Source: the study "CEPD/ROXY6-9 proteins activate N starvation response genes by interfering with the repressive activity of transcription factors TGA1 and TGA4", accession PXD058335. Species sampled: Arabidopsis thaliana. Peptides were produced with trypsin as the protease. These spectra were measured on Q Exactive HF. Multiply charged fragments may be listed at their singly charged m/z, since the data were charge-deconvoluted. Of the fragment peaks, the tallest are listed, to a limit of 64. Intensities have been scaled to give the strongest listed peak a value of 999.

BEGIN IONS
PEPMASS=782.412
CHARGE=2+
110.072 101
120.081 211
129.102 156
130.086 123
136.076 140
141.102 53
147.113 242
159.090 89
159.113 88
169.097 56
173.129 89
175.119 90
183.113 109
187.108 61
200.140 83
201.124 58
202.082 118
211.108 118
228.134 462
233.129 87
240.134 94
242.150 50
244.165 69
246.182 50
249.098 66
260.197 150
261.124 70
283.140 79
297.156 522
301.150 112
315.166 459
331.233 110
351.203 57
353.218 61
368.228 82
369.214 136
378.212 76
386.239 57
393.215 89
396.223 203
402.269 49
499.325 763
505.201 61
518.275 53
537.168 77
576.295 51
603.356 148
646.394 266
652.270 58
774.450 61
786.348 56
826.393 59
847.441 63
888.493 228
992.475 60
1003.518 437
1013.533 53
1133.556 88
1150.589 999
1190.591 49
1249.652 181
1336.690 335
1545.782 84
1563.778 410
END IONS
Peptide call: INSVFDNQFPAAIK (prob. 99%)
Modified residues: none; Elemental formula: C72H110N18O21; Explained intensity: 72%; Backbone bonds with an ion: 12 of 13; Observed mass: 1562.809 Da
Ion assignments: 147.113 -> y1; 260.197 -> y2; 331.233 -> y3; 402.269 -> y4; 499.325 -> y5; 646.394 -> y6; 774.450 -> y7; 888.493 -> y8; 1003.518 -> y9; 1150.589 -> y10; 1249.652 -> y11; 1336.690 -> y12; 228.134 -> b2; 315.166 -> b3; 129.102 -> y1-H2O; 130.086 -> y1-NH3; 1133.556 -> y10-NH3; 211.108 -> b2-NH3; 297.156 -> b3-H2O; 396.223 -> b4-H2O; 200.140 -> a2; 141.102 -> PA-CO internal; 159.113 -> SV-CO internal; 169.097 -> PA internal; 187.108 -> SV internal; 202.082 -> NS internal; 240.134 -> PAA internal; 283.140 -> NSV-H2O internal; 301.150 -> NSV internal; 353.218 -> PAAI internal; 505.201 -> FDNQ internal; 120.081 -> F immonium